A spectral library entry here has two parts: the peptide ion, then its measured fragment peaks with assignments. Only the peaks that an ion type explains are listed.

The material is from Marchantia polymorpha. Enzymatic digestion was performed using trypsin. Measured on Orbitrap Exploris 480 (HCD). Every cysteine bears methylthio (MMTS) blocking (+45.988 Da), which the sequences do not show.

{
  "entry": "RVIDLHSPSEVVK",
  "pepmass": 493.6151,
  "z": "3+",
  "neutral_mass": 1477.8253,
  "Mz": [120.081, 129.102, 130.086, 147.113, 185.092, 225.098, 246.181, 251.150, 272.124, 296.123, 314.134, 367.718, 401.166, 411.234, 413.203, 441.737, 484.287, 487.612, 503.278, 558.793, 567.798, 597.371, 603.335, 608.327, 617.333, 658.376, 734.431, 745.408, 821.462],
  "intensity": [6, 36, 38, 48, 7, 7, 13, 13, 6, 8, 18, 25, 11, 22, 18, 9, 100, 11, 10, 45, 46, 69, 7, 10, 10, 36, 12, 30, 16],
  "ann": ["b2-17^2", "y1-18", "y1-17", "y1", "int(SP)", "int(HS)", "y2", "int(LH)", "int(SPS)", "int(PSE-18)", "int(PSE)", "b6^2", "int(SPSE)", "b7^2", "int(PSEV)", "y8^2", "b4", "p-18^3", "b9^2", "b10-18^2", "b10^2", "b5", "y11-18^2", "b11-18^2", "b11^2", "y6", "b6", "y7", "b7"]
}
ID confidence: near certain, 99%

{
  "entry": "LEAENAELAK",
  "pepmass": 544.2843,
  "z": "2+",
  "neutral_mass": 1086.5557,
  "Mz": [129.102, 130.086, 147.113, 173.092, 183.076, 186.087, 200.139, 201.087, 201.123, 215.139, 218.150, 243.134, 244.092, 297.119, 314.171, 315.129, 331.233, 386.166, 428.212, 442.265, 444.173, 460.276, 531.312, 539.245, 540.229, 557.257, 610.284, 611.268, 645.355, 756.387, 757.376, 774.397, 828.411, 845.435, 956.466, 974.477],
  "intensity": [10, 7, 15, 8, 4, 6, 2, 10, 2, 100, 13, 57, 2, 3, 10, 19, 18, 8, 5, 3, 3, 11, 10, 2, 2, 2, 2, 5, 23, 4, 2, 19, 2, 86, 9, 28],
  "ann": ["y1-18", "y1-17", "y1", "int(EA-28)", "int(EA-18)", "int(NA)", "y2-18", "int(EA)", "y2-17", "a2", "y2", "b2", "int(EN)", "int(AEN-18)", "b3", "int(AEN)", "y3", "int(AENA)", "int(NAEL)", "y4-18", "int(EAEN)", "y4", "y5", "b5-18", "b5-17", "b5", "b6-18", "b6-17", "y6", "y7-18", "y7-17", "y7", "y8-17", "y8", "y9-18", "y9"]
}
ID confidence: near certain, 99%

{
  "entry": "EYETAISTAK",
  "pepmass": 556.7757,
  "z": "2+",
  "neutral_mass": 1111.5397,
  "Mz": [129.102, 130.086, 136.075, 145.097, 147.113, 157.133, 173.092, 185.128, 200.139, 201.123, 203.102, 213.087, 218.150, 231.097, 265.118, 275.102, 284.124, 286.175, 293.112, 301.186, 302.134, 319.197, 373.207, 388.219, 404.144, 406.229, 415.219, 501.300, 505.192, 519.312, 590.349, 673.385, 691.397, 802.429, 820.439, 983.503],
  "intensity": [16, 6, 54, 6, 20, 4, 8, 3, 2, 3, 3, 17, 24, 5, 100, 35, 6, 5, 16, 3, 8, 28, 3, 7, 12, 78, 4, 3, 10, 44, 51, 6, 67, 22, 55, 4],
  "ann": ["y1-18", "y1-17", "imm. Y", "int(TA-28)", "y1", "int(AI-28)", "int(TA)", "int(AI)", "y2-18", "y2-17", "int(ET-28)", "int(ET-18)", "y2", "int(ET)", "a2", "b2-18", "int(ETA-18)", "int(TAI)", "b2", "y3-18", "int(ETA)", "y3", "int(TAIS)", "y4-18", "b3-18", "y4", "int(ETAI)", "y5-18", "b4-18", "y5", "y6", "y7-18", "y7", "y8-18", "y8", "y9"]
}
ID confidence: near certain, 99%